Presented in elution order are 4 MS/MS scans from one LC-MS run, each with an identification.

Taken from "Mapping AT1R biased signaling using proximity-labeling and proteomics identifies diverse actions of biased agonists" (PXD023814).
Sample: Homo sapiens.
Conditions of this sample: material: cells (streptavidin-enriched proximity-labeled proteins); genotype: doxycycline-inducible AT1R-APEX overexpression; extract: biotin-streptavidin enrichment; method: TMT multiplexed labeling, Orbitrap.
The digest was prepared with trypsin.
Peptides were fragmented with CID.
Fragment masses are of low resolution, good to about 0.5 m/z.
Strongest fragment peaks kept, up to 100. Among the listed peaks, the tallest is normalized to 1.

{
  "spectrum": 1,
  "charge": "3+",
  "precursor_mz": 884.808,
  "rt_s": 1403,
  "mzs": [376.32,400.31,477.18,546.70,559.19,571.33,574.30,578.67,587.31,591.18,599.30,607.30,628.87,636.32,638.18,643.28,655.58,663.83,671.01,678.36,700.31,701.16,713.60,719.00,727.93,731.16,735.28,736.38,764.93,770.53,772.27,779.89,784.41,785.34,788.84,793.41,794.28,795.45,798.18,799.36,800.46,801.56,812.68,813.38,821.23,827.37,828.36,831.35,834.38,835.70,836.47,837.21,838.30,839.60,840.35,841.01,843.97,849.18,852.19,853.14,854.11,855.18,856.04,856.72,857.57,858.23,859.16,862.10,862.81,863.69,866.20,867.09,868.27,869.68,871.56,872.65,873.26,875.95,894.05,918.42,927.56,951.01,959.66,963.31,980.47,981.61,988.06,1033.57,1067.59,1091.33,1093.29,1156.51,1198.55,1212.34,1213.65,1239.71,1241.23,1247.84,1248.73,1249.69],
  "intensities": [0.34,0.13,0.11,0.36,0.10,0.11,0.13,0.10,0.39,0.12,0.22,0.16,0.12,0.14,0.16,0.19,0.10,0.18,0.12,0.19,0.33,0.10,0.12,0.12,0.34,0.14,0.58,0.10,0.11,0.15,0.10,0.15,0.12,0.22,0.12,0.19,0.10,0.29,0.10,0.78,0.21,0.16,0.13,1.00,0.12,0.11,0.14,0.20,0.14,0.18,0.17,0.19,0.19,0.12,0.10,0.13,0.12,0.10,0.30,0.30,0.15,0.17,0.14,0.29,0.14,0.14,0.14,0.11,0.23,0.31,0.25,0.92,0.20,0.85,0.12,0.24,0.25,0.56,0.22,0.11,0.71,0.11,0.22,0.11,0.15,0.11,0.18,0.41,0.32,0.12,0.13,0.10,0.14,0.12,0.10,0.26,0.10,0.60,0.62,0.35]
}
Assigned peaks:
376.32 → y1
400.31 → b3^2
477.18 → y2
587.31 → b1
591.18 → y3
607.30 → b6^2
663.83 → y10^2 or b7^2
678.36 → y4
727.93 → b8^2
735.28 → y5
736.38 → y5 iso1
793.41 → b9^2
799.36 → b3
800.46 → b3 iso1
866.20 → y6
894.05 → b11^2
927.56 → y14^2
959.66 → b12^2
980.47 → y7
981.61 → y7 iso1
988.06 → b13^2
1033.57 → y16^2
1067.59 → y8 or b5-NH3
1198.55 → y9
1213.65 → b6
Candidates:
1) (tmt)-K(tmt)PDREEIQMSNMGSNTK(tmt) (high, 99%)
Calculated monoisotopic mass: 2651.3980 Da
Intensity explained: 30%
Protein's organism: Homo sapiens

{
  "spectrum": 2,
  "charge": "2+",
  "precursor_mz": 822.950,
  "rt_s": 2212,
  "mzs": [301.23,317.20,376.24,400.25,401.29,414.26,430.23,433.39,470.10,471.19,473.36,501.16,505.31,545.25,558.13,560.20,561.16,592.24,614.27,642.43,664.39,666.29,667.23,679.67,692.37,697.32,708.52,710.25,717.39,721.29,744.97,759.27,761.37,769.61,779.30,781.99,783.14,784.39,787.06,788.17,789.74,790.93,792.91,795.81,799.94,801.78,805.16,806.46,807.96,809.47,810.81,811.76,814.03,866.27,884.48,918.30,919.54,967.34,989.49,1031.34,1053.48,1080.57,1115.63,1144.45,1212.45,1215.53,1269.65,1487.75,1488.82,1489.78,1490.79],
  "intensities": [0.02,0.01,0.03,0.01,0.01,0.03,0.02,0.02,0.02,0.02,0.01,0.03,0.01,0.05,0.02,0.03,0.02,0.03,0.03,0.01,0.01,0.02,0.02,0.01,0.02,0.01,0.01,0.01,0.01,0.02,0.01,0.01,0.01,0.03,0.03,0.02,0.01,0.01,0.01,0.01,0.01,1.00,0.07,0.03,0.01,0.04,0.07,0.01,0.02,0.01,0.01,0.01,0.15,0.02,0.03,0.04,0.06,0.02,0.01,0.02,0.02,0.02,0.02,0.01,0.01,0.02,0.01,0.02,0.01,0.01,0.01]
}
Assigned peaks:
376.24 → y1
501.16 → b3
592.24 → y3
614.27 → b4
814.03 → precursor-H2O^2
866.27 → y5-H2O
884.48 → y5
Candidates:
1) (tmt)-SLALM(ox)YESEK(tmt) (fairly high, 90%)
Calculated monoisotopic mass: 1643.8846 Da
Intensity explained: 13%
Protein's organism: Homo sapiens

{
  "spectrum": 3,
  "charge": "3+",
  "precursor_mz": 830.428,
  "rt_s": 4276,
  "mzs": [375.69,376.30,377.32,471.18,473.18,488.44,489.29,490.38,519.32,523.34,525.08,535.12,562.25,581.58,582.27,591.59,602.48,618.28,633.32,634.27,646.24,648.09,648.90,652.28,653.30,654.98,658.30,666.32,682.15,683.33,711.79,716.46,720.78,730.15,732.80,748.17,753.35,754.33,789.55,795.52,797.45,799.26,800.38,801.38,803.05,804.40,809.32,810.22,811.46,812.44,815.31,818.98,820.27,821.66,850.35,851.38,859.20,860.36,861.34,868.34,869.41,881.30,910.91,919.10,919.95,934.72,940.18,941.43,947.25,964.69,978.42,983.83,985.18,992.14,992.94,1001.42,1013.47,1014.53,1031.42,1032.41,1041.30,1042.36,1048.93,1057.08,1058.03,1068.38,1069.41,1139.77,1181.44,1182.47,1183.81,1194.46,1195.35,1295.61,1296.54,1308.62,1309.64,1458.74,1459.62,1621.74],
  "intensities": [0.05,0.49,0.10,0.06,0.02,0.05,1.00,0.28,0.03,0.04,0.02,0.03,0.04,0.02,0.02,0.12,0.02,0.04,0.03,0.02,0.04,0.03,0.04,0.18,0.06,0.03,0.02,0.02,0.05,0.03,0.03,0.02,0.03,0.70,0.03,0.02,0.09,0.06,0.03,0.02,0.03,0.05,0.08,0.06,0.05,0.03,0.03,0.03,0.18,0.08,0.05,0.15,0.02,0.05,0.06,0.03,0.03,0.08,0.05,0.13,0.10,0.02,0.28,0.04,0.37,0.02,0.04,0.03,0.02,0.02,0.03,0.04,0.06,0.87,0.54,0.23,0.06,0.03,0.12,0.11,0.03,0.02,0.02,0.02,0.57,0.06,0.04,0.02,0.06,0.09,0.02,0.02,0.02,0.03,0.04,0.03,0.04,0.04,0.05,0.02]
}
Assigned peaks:
376.30 → y1
377.32 → y1 iso1
489.29 → y2
490.38 → y2 iso1
519.32 → b3
591.59 → b8^2
652.28 → y3
653.30 → y3 iso1
730.15 → b10^2
753.35 → y4
754.33 → y4 iso1
811.46 → b11^2
850.35 → y5-H2O
868.34 → y5
910.91 → b13-NH3^2 or b13-H2O^2
992.14 → b14-H2O^2
1001.42 → b14^2
1013.47 → y6-H2O
1014.53 → y6-H2O iso1
1031.42 → y6
1068.38 → b7
1069.41 → b7 iso1
1181.44 → b8
1295.61 → b9
1308.62 → y8
1458.74 → b10
1621.74 → b11
Candidates:
1) (tmt)-AAFYEEQINYYDTYIK(tmt) (high, 99%)
Calculated monoisotopic mass: 2488.2568 Da
Intensity explained: 56%
Protein's organism: Homo sapiens

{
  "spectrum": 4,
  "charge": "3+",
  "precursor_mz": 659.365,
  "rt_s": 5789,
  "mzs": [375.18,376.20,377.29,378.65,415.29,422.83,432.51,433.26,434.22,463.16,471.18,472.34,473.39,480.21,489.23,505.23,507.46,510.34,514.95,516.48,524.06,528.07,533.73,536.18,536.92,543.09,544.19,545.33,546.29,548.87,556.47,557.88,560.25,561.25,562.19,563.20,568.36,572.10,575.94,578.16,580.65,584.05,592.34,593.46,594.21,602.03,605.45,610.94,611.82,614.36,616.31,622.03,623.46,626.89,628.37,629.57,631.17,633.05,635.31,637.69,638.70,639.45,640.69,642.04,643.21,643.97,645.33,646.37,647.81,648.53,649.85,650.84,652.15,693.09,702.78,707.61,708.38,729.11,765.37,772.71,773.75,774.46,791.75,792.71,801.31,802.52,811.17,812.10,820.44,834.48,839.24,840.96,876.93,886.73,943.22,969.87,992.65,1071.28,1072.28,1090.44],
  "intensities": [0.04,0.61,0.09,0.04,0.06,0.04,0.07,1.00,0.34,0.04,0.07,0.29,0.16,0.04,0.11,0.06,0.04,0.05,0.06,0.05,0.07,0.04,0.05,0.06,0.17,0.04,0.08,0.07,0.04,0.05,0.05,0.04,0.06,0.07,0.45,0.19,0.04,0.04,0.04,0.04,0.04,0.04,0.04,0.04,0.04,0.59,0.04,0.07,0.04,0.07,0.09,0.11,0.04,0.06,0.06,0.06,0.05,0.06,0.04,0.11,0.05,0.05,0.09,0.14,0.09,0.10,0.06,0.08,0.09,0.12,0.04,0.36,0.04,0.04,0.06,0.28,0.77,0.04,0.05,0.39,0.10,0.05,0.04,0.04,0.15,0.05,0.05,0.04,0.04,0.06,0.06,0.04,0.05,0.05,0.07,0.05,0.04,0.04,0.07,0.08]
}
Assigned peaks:
376.20 → y1
377.29 → y1 iso1
433.26 → y2
434.22 → y2 iso1
472.34 → b7^2
562.19 → y3
563.20 → y3 iso1
602.03 → b9^2
616.31 → a4
772.71 → b12^2
774.46 → y5
801.31 → b13^2
Candidates:
1) (tmt)-GDLEEAVQMLVEGK(tmt) (high, 99%)
Calculated monoisotopic mass: 1975.0702 Da
Intensity explained: 39%
Protein's organism: Homo sapiens